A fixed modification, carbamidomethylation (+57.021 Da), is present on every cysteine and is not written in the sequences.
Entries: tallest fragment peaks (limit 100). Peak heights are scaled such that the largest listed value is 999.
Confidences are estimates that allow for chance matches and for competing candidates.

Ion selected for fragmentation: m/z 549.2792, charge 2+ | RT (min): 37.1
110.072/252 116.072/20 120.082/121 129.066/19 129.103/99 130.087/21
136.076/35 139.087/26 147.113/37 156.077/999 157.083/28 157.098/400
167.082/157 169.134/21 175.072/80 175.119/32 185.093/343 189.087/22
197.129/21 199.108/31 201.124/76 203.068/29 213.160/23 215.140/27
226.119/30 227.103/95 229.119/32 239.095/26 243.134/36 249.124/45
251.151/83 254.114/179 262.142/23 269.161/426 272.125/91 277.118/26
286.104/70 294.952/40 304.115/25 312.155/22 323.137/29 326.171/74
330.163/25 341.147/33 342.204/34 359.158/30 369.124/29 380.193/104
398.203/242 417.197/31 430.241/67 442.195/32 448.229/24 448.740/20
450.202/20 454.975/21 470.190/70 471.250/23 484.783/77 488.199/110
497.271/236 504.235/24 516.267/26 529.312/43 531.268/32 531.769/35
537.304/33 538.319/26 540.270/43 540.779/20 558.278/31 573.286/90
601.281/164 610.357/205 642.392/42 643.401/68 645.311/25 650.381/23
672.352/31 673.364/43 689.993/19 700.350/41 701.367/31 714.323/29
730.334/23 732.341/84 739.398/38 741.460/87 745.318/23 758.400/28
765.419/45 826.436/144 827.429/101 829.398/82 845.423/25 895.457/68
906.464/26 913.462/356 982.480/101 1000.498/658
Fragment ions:
156.08  y_1
269.16  y_2
398.20  y_3
497.27  y_4
610.36  y_5
739.40  y_6
826.44  y_7
913.46  y_8
1000.50  y_9
185.09  b_2
272.13  b_3
359.16  b_4
488.20  b_5
601.28  b_6
700.35  b_7
829.40  b_8
251.15  y_2-H2O
380.19  y_3-H2O
895.46  y_8-H2O
448.23  y_8-H2O^2
982.48  y_9-H2O
167.08  b_2-H2O
254.11  b_3-H2O
341.15  b_4-H2O
470.19  b_5-H2O
157.10  a_2
573.29  a_6
540.27  p-H2O^2
175.07  int SS
201.12  int VE-CO
213.16  int LV
215.14  int EL-CO
229.12  int VE
243.13  int EL
286.10  int SSE-H2O
304.12  int SSE
342.20  int ELV
417.20  int SSEL
471.25  int ELVE
110.07  imm H
157.08  y_1 isotope
Peptide call: PSSSELVELH, probability 0.99
PTMs: none | Bonds covered: 9 of 9 | Neutral mass: 1096.544 Da | Order not fixed by the main ion series: none

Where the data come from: The material is from Homo sapiens. Precursor fragmentation: HCD.